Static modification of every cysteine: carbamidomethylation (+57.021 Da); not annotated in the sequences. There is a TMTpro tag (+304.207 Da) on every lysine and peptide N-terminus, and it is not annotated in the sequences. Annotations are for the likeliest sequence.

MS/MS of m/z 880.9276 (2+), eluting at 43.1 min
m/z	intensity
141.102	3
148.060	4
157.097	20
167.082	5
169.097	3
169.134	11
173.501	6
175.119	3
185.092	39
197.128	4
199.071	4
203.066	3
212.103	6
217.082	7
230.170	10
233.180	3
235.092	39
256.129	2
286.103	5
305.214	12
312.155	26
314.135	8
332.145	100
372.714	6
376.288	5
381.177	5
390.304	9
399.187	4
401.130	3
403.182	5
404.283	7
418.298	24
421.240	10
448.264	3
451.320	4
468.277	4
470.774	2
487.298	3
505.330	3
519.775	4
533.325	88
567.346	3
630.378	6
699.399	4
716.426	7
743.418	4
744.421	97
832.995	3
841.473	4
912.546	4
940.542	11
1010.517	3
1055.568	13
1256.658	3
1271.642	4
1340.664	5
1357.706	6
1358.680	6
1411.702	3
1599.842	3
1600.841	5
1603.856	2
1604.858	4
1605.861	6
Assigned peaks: 148.060 = y1 +E | 235.092 = y2 +S | 332.145 = y3 +P | 403.182 = y4 +A | 418.298 = b1 +I | 533.325 = b2 +D | 630.378 = b3 +P | 744.421 = b4 +N | 841.473 = b5 +P | 940.542 = b6 +V | 1055.568 = b7 +D | 1271.642 = b9 +SE | 1358.680 = b10 +S | 217.082 = y2-18 | 314.135 = y3-18 | 1340.664 = b10-18 | 1411.702 = b11-18 | 390.304 = a1 | 505.330 = a2 | 716.426 = a4 | 912.546 = a6 | 141.102 = internal-AP-28 | 157.097 = internal-PS-28 | 167.082 = internal-PS-18 | 169.097 = internal-AP | 169.134 = internal-PV-28 | 185.092 = internal-PS | 197.128 = internal-PV | 203.066 = internal-DS | 212.103 = internal-PN | 256.129 = internal-SAP | 312.155 = internal-PVD | 399.187 = internal-PVDS | 305.214 = whole tag
Proposed sequence: IDPNPVDSESAPSE [99%]
Mods: only the fixed ones; Error: -1.7 ppm; Backbone bonds with an ion: 12 of 13; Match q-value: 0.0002; Order not shown by the fragments: S8-E9

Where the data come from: The sample comes from Rattus norvegicus. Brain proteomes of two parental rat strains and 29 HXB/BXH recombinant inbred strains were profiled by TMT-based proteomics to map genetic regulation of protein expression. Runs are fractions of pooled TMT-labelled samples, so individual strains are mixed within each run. Conditions of this sample: material: whole brain. Proteolysis: trypsin. Fragmentation by HCD; spectra measured on Orbitrap Fusion.